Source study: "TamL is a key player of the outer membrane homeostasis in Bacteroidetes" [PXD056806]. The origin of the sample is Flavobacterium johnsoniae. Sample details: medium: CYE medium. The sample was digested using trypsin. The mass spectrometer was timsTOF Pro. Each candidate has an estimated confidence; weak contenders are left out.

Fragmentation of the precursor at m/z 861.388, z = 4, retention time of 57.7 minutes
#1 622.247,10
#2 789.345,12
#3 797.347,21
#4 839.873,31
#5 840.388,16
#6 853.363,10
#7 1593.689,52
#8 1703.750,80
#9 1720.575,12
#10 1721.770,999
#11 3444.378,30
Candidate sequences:
- KAQC[Carbamidomethyl]INC[Carbamidomethyl]HNTPYFSDNQFHNDGQTLFGTK, about even, 45%
Matched peaks:
b14	1721.770
b14-H2O	1703.750